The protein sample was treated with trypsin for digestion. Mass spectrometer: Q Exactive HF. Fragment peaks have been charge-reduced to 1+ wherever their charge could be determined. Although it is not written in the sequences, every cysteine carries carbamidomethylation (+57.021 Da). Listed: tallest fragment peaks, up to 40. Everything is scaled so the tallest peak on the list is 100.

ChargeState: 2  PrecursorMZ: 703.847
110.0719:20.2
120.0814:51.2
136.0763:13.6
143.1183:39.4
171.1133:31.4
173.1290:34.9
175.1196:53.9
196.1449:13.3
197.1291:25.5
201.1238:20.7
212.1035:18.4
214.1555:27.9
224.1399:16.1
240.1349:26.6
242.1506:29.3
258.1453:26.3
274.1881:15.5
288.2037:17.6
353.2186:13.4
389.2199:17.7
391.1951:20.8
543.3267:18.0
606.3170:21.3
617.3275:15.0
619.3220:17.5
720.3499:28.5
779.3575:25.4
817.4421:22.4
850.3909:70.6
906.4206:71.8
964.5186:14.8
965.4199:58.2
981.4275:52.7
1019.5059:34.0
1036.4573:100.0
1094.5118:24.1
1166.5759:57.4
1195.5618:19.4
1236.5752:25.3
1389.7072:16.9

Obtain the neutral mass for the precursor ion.
The expression (m/z − 1.00728) × 2 evaluates to 1405.679 Da.

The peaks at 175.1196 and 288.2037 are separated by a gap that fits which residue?
That is a gap of 113.0841, so it matches leucine or isoleucine (L/I) (residue mass 113.0841).

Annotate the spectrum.
y1 +R = 175.1196, y2 +I = 288.2037, y5 +AME = 619.3220, y6 +C = 779.3575, y7 +A = 850.3909, y8 +D = 965.4199, y9 +A = 1036.4573, y11 +SI = 1236.5752, b2 +GI = 171.1133, b3 +S = 258.1453, b3-H2O = 240.1349, b4-H2O = 353.2186, a2 = 143.1183, internal IS-CO = 173.1290, internal IS = 201.1238

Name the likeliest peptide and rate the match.
1) GISIADACAMEIR - very likely, 90%

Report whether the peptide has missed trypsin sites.
Missed sites: 0.

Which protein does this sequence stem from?
UvrABC system protein A (uvrA2, A0ABY3Z1G7), residues 319 to 331.

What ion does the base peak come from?
At m/z 1036.4573: y9, corresponding to the last 9 residues (ADACAMEIR), charge 1+.